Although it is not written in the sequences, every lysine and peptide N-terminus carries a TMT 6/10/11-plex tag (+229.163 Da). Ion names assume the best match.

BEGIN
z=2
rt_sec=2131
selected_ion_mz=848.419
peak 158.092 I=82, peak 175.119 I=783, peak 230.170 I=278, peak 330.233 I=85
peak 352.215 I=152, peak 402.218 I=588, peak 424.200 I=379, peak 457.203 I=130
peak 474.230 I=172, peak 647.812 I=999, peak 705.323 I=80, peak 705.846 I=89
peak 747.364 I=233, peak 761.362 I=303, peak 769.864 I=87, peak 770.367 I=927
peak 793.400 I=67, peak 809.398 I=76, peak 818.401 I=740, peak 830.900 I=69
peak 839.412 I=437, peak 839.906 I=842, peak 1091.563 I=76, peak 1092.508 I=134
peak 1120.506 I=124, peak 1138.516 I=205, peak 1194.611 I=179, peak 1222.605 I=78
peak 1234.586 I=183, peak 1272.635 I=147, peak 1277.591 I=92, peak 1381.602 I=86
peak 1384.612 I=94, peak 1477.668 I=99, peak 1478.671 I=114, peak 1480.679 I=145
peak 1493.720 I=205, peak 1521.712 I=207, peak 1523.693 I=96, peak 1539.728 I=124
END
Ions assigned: 158.09 (y1-NH3), 175.12 (y1), 230.17 (cleaved tag), 424.20 (b2), 457.20 (y4-NH3), 474.23 (y4), 705.32 (y14^2+), 839.41 (parent-H2O^2+), 839.91 (parent-NH3^2+), 1091.56 (b10), 1194.61 (a11), 1222.61 (b11), 1272.64 (y13), 1493.72 (a14), 1521.71 (b14)
Candidates:
- GDAGAQGLIGMP(ox)GER + a sodium ion in place of a proton (+21.982 Da) (site open) [40%]
- anything else [60%]
Neutral mass: 1694.823 Da

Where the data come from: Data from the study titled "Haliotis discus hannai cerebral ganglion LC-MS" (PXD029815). In terms of species, the sample is from Haliotis discus hannai. Sample details: run type: fraction series; material: cerebral ganglion; time of day: 00:00 (group D) and 12:00 (group L) mixed in TMT set. Proteolysis was carried out with trypsin. Instrument: LTQ FT; fragmentation: HCD.